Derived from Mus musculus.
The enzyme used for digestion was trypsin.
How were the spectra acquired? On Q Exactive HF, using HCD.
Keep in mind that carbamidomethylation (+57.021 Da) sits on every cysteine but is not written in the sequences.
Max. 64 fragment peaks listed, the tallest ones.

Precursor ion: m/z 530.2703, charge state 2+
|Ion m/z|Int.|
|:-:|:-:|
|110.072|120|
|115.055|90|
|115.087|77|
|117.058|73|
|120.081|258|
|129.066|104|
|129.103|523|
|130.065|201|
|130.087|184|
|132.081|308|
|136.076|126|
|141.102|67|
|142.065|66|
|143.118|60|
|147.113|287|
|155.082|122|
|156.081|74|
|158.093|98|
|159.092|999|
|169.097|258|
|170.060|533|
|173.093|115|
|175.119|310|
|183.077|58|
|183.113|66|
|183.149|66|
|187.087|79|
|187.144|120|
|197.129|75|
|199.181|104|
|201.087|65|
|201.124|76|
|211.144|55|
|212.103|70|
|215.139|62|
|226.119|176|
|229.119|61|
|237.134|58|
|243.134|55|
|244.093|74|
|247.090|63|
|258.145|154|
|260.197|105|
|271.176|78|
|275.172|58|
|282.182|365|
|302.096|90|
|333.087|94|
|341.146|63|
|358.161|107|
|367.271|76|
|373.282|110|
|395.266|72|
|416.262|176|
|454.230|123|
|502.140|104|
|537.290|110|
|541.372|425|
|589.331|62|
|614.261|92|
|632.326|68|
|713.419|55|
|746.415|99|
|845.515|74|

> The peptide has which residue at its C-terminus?
K = lysine.

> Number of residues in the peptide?
Peptide length = 9 residues.

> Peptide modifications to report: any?
The answer is no.

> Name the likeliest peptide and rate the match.
- WCGDPALLK (99%)

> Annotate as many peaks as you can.
159.092: W immonium; 129.103: y1-H2O; 541.372: y5; 282.182: internal-PAL; 147.113: y1; 130.087: y1-NH3; 373.282: y3; 260.197: y2; 333.087: internal-CGD; 395.266: internal-PALL; 341.146: internal-GDPA; 713.419: y7

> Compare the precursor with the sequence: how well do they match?
Theory gives m/z 530.2682; the error is then +3.9 ppm.

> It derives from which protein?
E3 ubiquitin-protein ligase UBR1 (Ubr1, O70481), residues 1576 to 1584.